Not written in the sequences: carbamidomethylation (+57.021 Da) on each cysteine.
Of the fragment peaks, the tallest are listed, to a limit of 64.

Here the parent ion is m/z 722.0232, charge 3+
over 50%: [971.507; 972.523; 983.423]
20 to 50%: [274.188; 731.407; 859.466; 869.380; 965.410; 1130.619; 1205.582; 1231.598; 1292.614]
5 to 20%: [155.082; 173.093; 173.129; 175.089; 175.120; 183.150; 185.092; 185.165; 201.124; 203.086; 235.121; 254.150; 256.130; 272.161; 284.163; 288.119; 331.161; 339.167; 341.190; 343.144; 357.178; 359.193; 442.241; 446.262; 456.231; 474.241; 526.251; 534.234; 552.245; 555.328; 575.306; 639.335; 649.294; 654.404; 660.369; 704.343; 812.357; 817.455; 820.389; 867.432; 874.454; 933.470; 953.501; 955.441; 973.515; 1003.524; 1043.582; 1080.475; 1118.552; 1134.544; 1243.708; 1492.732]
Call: HPTESPYGNPIPGLEELGEK (very strong, 99%)
Elemental formula: C96H146N24O33 | Monoisotopic mass: 2163.0484 Da | Intensity explained: 35% | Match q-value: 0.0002 | Protein: Iron-dependent repressor IdeR (ideR, A0ABY3Z0Z1) | Location: 122-141 | Species: Streptomyces rimosus | Stretches of unproven order: H1-P2, T3-S5, G13-L14, L17-K20
Ion assignments:
* 235.121 = b2
* 446.262 = y4
* 526.251 = PGLEE internal
* 534.234 = b5-H2O
* 552.245 = b5
* 575.306 = y5
* 639.335 = y12-H2O++
* 649.294 = b6
* 704.343 = y6
* 812.357 = b7
* 869.380 = b8
* 874.454 = y8
* 953.501 = y9-H2O
* 965.410 = b9-H2O
* 971.507 = y9
* 983.423 = b9
* 1080.475 = b10

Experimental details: Source organism: Streptomyces rimosus subsp. rimosus. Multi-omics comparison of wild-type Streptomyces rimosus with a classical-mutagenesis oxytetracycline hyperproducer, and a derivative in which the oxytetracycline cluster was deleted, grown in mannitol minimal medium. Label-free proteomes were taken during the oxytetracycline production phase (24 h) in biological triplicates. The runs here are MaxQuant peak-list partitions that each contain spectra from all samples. The sample: material: cells. Digest: trypsin. Acquired on Q Exactive HF. Fragments with a clear isotope pattern were recalculated as singly charged ions.